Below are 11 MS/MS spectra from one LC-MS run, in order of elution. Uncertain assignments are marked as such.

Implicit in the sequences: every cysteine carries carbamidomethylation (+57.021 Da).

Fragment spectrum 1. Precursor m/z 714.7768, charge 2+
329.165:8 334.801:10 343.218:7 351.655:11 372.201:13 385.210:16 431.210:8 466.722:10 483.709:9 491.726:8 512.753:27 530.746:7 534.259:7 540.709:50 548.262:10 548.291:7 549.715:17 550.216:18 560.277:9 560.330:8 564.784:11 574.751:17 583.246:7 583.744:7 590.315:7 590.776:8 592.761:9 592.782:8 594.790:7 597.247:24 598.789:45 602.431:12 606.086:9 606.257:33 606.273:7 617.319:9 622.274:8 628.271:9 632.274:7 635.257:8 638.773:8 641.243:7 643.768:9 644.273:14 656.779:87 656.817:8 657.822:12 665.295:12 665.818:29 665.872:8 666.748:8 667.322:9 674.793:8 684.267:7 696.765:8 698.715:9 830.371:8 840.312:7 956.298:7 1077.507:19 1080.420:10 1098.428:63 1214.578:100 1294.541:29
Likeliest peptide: RGSATSSS[+79.9663]NTS[+79.9663]LT [very low] / RGSATSSS[+79.9663]NT[+79.9663]SLT [very low] / RGSATSS[+79.9663]SNT[+79.9663]SLT [very low] / RGSATSS[+79.9663]SNTS[+79.9663]LT [very low]
Measured neutral mass: 1427.539 Da
Peak labels for the first candidate:
372.20  b4
549.72  b11-H3PO4++
550.22  b11-H3PO4++ isotope
560.28  b6
606.26  b12-H3PO4++
684.27  y6-H3PO4
830.37  b9-H3PO4
956.30  y8
1098.43  b11-H3PO4

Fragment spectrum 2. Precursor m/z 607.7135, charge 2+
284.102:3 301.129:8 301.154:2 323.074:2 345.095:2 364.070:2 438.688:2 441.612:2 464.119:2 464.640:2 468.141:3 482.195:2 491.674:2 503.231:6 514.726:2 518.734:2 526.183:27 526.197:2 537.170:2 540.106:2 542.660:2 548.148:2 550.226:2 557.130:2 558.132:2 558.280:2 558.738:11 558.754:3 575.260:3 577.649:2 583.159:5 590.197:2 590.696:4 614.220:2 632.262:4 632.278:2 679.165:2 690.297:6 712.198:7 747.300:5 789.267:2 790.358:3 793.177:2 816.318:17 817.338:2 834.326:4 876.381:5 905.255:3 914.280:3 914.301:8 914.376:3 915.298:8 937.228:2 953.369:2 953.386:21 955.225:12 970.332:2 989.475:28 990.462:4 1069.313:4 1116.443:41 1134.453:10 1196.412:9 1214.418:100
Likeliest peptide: YHS[+79.9663]DEY[+79.9663]IK [high]
Molecular formula: C48H69N11O22P2 | Share of listed intensity explained: 50% | Measured neutral mass: 1213.412 Da
Peak labels:
301.13  b2
503.23  y3
526.18  y7++
583.16  b4
614.22  b5-H3PO4
632.26  y4
712.20  b5
747.30  y5
816.32  y6-H3PO4
914.30  y6
915.30  y6 isotope
937.23  b6-H2O
953.37  y7-H3PO4
955.23  b6
970.33  b7-H3PO4
1214.42  precursor

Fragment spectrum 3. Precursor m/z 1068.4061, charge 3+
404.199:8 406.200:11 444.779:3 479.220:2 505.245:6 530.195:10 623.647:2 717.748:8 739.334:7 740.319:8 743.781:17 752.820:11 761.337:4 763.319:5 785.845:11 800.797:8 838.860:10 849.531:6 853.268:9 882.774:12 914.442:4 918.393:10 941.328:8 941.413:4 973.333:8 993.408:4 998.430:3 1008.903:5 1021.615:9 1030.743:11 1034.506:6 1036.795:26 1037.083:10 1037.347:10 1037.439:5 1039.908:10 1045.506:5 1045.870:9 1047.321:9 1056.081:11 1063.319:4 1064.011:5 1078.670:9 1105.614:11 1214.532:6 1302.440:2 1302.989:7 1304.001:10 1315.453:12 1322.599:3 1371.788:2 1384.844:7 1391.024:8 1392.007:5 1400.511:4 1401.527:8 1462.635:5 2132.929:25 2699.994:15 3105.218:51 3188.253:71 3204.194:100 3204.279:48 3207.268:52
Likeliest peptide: HSSNSSS[+79.9663]GPVSSSSATQSSSSDVDS[+79.9663]DATPCK [very low] / HSSNSSSGPVSSSSAT[+79.9663]QSSSSDVDS[+79.9663]DATPCK [very low] / HSSNSS[+79.9663]SGPVSSSSATQSSSSDVDS[+79.9663]DATPCK [very low] / HSSNS[+79.9663]SSGPVSSSSATQSSSSDVDS[+79.9663]DATPCK [very low]
Measured neutral mass: 3202.196 Da
Peak labels for the first candidate:
404.20  y3
505.25  y4
785.85  b17-H3PO4++
973.33  y8
1008.90  b21++
1039.91  y20-H2O++
1392.01  b28-NH3++
1400.51  b28++
2132.93  b23-H3PO4

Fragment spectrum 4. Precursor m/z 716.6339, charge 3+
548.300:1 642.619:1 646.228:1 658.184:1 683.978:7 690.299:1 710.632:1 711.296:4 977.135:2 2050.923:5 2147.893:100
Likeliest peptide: RSS[+79.9663]DDCHDHQTTPSLGVR [very low] / RS[+79.9663]SDDCHDHQTTPSLGVR [very low] / RSSDDCHDHQTT[+79.9663]PSLGVR [very low] / RSSDDCHDHQTTPS[+79.9663]LGVR [very low]
Measured neutral mass: 2146.880 Da
Peak labels for the first candidate:
548.30  y10++
683.98  precursor-H3PO4+++
710.63  precursor-H2O+++
2147.89  precursor

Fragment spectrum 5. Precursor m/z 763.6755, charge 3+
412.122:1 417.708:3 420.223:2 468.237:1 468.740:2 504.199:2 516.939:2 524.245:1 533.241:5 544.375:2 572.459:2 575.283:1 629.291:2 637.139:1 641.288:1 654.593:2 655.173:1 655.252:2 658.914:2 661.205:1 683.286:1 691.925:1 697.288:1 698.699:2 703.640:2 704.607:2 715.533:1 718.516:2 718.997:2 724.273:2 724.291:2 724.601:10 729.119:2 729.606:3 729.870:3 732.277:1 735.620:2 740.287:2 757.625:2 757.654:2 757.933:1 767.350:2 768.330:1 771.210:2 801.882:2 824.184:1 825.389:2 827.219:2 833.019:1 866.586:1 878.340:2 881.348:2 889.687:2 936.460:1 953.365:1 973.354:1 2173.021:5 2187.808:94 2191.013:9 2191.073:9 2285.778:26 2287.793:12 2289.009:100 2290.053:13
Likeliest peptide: AERTS[+79.9663]PSS[+79.9663]PAPLPHQEATPR [very low] / AERTS[+79.9663]PSSPAPLPHQEAT[+79.9663]PR [very low] / AERTSPS[+79.9663]S[+79.9663]PAPLPHQEATPR [very low] / AERTS[+79.9663]PS[+79.9663]SPAPLPHQEATPR [very low]
Measured neutral mass: 2288.005 Da
Peak labels for the first candidate:
468.24  y8++
468.74  y8++ isotope
878.34  b8-H3PO4
2289.01  precursor

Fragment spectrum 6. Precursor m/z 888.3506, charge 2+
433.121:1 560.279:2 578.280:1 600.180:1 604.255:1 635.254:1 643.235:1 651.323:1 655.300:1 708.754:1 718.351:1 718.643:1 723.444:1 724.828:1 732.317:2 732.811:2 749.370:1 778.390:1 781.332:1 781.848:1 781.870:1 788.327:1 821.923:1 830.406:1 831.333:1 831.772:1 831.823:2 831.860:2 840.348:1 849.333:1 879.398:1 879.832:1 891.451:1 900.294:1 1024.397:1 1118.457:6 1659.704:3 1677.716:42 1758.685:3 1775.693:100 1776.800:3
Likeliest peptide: DVYLS[+79.9663]PRDDGY[+79.9663]STK [low] / DVYLS[+79.9663]PRDDGYS[+79.9663]TK [very low] / DVYLS[+79.9663]PRDDGYST[+79.9663]K [very low]
Measured neutral mass: 1774.687 Da
Peak labels for the first candidate:
560.28  b5-H3PO4
635.25  y5
643.24  y10++
732.32  y12-H3PO4++
781.85  y13-H3PO4++
879.83  precursor-NH3++
1118.46  y9
1775.69  precursor

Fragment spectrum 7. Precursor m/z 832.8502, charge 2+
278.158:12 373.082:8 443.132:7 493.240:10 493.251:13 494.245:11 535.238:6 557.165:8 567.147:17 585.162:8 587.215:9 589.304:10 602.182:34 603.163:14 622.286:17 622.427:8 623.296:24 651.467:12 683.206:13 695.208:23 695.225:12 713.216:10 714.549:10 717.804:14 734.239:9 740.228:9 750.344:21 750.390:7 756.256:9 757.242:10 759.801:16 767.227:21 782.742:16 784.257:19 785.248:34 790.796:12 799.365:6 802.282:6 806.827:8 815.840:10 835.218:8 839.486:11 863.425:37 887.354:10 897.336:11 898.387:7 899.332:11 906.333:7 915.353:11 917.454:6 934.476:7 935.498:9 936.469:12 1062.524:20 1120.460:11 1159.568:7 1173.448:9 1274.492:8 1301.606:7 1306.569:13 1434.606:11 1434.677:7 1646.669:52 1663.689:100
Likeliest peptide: ETEY[+79.9663]QALQETNMK [high]
Molecular formula: C66H106N17O29PS | Share of listed intensity explained: 36% | Measured neutral mass: 1663.686 Da
Peak labels:
278.16  y2
443.13  int. Y[+79.9663]QA
493.24  y4
585.16  b4-H2O
602.18  int. TEY[+79.9663]Q
603.16  b4
622.29  y5
713.22  b5-H2O
717.80  y11++
750.34  y6
759.80  y12-NH3++
784.26  b6-H2O
785.25  b6-NH3
863.43  y7
887.35  a7
897.34  b7-H2O
915.35  b7
917.45  y8-NH3
934.48  y8
1062.52  y9
1434.61  y11

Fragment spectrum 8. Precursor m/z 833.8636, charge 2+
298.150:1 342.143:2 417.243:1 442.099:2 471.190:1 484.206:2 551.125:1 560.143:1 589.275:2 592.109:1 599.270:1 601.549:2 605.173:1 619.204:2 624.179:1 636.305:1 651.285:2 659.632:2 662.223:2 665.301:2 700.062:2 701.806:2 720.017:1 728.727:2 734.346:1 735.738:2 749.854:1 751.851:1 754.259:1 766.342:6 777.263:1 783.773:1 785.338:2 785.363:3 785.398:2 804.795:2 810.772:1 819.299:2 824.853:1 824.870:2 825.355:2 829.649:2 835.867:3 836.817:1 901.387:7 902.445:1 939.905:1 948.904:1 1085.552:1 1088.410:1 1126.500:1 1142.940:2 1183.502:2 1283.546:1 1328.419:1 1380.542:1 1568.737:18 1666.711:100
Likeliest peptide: APEDAGPQPGS[+79.9663]YEIR [fairly high]
Molecular formula: C68H104N19O28P | Share of listed intensity explained: 57% | Measured neutral mass: 1665.713 Da
Peak labels:
484.21  b5
636.31  y12-H3PO4++
766.34  b8
824.85  precursor-H2O++
825.36  precursor-NH3++
901.39  y7
1085.55  y10-H3PO4
1126.50  y9
1666.71  precursor

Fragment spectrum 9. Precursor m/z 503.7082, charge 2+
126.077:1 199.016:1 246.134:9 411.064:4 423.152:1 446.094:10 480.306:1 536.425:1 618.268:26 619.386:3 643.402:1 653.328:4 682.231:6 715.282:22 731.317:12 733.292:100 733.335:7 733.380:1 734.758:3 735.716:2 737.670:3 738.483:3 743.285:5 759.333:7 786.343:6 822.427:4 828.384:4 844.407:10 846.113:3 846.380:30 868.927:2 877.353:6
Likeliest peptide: CLDSY[+79.9663]LR [medium]
Measured neutral mass: 1005.402 Da
Peak labels:
446.09  int. DSY[+79.9663]
618.27  y4
715.28  y5-H2O
733.29  y5
846.38  y6

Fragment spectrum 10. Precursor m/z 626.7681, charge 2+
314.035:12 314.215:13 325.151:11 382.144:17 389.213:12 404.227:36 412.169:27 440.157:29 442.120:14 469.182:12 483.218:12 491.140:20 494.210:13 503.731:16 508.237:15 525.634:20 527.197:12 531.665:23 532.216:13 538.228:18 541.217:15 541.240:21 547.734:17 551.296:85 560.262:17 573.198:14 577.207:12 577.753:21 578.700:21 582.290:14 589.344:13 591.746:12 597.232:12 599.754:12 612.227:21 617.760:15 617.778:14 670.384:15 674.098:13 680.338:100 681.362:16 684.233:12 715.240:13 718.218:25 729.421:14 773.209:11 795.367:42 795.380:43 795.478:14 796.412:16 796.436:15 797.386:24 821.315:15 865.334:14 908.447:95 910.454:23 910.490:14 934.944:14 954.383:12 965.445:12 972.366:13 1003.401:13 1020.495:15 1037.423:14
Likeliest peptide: Y[+79.9663]TLDEFGTAR [fairly high]
Molecular formula: C52H78N13O21P | Share of listed intensity explained: 33% | Measured neutral mass: 1251.522 Da
Peak labels:
404.23  y4
440.16  b3-H2O
551.30  y5
573.20  b4
617.76  precursor-H2O++
680.34  y6
684.23  b5-H2O
795.37  y7
908.45  y8

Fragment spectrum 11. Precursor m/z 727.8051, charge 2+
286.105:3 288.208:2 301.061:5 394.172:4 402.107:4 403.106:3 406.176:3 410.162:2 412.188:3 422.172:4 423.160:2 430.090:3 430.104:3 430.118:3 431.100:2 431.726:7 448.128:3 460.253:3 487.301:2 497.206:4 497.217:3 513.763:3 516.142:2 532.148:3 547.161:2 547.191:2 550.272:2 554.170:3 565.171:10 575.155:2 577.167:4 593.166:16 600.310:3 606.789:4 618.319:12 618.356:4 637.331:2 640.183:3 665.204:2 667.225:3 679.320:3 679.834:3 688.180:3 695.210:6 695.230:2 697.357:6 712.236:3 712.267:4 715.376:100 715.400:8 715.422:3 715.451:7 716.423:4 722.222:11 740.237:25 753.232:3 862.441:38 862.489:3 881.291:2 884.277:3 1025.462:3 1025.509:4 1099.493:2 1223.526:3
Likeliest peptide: Y[+79.9663]GEYFPGTGDLR [high]
Molecular formula: C63H88N15O23P | Share of listed intensity explained: 65% | Measured neutral mass: 1453.596 Da
Peak labels:
288.21  y2
301.06  b2
402.11  a3
430.10  b3
431.73  y8++
460.25  y4
497.21  int. GEYF
565.17  a4
575.16  b4-H2O
593.17  b4
600.31  y6-H2O
618.32  y6
697.36  y7-H2O
712.24  a5
715.38  y7
722.22  b5-H2O
740.24  b5
862.44  y8
1025.51  y9

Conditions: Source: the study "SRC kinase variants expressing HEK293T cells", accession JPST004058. Sample species: Homo sapiens. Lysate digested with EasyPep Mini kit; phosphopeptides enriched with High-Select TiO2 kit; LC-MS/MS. Enzyme used for proteolysis: trypsin.